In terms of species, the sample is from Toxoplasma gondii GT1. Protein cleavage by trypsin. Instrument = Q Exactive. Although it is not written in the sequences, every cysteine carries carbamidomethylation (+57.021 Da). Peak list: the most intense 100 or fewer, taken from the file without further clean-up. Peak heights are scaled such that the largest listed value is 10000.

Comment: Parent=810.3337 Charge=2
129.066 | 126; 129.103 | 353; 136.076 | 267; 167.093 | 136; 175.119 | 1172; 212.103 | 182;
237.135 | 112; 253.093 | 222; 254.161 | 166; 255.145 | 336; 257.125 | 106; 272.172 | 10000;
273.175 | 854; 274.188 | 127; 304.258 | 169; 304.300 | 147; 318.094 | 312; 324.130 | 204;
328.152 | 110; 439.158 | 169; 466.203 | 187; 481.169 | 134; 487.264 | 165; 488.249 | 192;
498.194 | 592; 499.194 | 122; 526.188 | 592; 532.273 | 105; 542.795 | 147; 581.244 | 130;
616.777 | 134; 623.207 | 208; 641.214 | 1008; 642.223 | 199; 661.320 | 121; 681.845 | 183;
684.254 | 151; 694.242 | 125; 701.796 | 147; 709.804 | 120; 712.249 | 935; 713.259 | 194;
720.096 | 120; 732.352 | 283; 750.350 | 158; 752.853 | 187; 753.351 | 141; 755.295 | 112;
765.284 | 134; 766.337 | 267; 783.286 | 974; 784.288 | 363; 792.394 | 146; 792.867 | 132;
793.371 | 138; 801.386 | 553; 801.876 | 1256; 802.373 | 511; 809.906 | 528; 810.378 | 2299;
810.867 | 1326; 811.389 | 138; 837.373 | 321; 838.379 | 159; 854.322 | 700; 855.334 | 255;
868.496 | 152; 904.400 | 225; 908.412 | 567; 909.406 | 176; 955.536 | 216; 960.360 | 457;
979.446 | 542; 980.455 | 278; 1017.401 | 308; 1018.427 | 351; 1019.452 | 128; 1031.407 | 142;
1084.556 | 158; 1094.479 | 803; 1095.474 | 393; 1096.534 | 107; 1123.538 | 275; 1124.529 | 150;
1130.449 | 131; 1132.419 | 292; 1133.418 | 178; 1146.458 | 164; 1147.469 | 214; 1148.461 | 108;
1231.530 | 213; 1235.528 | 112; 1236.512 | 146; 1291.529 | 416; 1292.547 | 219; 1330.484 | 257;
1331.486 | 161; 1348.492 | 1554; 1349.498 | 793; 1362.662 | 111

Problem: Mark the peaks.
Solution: 175.119 y1, 272.172 y2, 488.249 y4, 766.337 y6, 837.373 y7, 908.412 y8, 979.446 y9, 1094.479 y10, 1231.530 y11, 318.094 b3, 526.188 b5, 641.214 b6, 712.249 b7, 783.286 b8, 854.322 b9, 1017.401 b10, 1132.419 b11, 1348.492 b13, 254.161 y2-H2O, 255.145 y2-NH3, 623.207 b6-H2O, 694.242 b7-H2O, 765.284 b8-H2O, 1330.484 b13-H2O, 498.194 a5, 684.254 a7, 755.295 a8, 253.093 internal-HD, 324.130 internal-DAH, 439.158 internal-DDAH, 136.076 immonium Y, 273.175 y2 iso1, 499.194 a5 iso1, 642.223 b6 iso1, 713.259 b7 iso1, 784.288 b8 iso1, 838.379 y7 iso1, 980.455 y9 iso1, 1095.474 y10 iso1, 1133.418 b11 iso1, 1331.486 b13-H2O iso1, 1349.498 b13 iso1

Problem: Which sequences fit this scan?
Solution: {"SDDAHDAAAYDTDPR": "99%"}

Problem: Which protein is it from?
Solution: RNA recognition motif-containing protein (TGGT1_217540, S7WAA2), residues 208 to 222.

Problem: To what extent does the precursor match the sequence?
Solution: m/z (calc) = 810.3321; error = +2.0 ppm.

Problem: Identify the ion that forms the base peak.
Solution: The ion y2 accounts for m/z 272.172: the last 2 residues (PR), charge 1+.

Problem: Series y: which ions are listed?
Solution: y1, y2, y4, y6, y7, y8, y9, y10 and y11.